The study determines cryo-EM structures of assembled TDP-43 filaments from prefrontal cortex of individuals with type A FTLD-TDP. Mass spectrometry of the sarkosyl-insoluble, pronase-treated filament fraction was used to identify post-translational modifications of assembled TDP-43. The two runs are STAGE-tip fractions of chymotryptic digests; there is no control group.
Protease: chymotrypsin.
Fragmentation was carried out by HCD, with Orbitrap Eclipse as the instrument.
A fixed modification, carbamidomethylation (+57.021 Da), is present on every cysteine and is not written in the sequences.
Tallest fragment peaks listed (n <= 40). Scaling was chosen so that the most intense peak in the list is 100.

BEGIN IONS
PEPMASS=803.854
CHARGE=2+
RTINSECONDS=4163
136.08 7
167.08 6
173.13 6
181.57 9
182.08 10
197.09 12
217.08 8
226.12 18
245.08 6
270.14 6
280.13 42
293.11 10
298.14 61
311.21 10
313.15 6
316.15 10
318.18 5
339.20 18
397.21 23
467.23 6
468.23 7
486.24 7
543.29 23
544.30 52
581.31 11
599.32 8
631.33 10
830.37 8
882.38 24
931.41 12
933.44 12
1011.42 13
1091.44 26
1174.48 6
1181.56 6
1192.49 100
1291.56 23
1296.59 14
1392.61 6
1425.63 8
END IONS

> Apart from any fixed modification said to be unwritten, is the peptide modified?
Yes, the peptide bears acetylation on the N-terminus.

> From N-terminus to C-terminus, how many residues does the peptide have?
13 amino acid residues.

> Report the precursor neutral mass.
It is 1605.693 Da, since (m/z − 1.00728) × 2 gives that value.

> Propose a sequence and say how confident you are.
- [Acetyl]-ATTVTCTRFTDEY (prob. 99%)

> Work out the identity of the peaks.
Imm-Y 136.08
y1 182.08
b2-H2O 197.09
internal TD 217.08
internal DE 245.08
y2-H2O 293.11
b3-H2O 298.14
b3 316.15
b4-H2O 397.21
b8++ 467.23
y6 830.37
y7 931.41
b8 933.44
y8 1091.44
y9-H2O 1174.48
b10 1181.56
y9 1192.49
y10 1291.56
b11 1296.59
y11 1392.61
b12 1425.63